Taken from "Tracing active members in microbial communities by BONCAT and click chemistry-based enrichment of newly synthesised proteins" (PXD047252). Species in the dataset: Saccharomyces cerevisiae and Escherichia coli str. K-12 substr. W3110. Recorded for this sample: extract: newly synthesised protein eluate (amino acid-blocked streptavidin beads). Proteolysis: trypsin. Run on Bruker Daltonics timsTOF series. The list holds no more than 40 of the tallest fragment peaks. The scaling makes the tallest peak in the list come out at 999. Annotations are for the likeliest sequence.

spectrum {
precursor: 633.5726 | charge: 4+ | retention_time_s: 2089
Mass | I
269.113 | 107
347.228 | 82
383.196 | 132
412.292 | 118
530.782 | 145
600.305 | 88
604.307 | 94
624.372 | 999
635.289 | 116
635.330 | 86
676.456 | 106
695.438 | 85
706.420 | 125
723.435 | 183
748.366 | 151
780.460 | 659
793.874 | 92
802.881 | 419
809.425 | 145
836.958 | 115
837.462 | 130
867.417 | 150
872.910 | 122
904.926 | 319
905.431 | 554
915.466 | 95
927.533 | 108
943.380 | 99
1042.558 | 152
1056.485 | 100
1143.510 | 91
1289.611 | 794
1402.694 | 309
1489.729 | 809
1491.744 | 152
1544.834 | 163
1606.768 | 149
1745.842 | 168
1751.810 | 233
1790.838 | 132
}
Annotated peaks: 347.228 -> y3 +LSK, 530.782 -> y9^2, 1289.611 -> y11 +ND, 1402.694 -> y12 +I, 1489.729 -> y13 +S, 802.881 -> y14^2 +D, 1751.810 -> y15 +F, 904.926 -> y16^2 +G, 412.292 -> b4, 624.372 -> b6 +PD, 723.435 -> b7 +V, 780.460 -> b8 +G, 927.533 -> b9 +F, 1042.558 -> b10 +D, 793.874 -> y14-H2O^2, 867.417 -> y15-H2O^2, 1790.838 -> y16-H2O, 706.420 -> b7-NH3, 905.431 -> y16^2 13C
Matches:
- KLLGPDVGFDSINDRPMAEELSK (90%)
Share of listed intensity explained: 72%
Bond coverage: 10 of 22
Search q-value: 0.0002
Precursor neutral mass: 2530.261 Da
Order taken from the database: K1-G4, P5-D6, N13-D14, R15-E20, L21-K23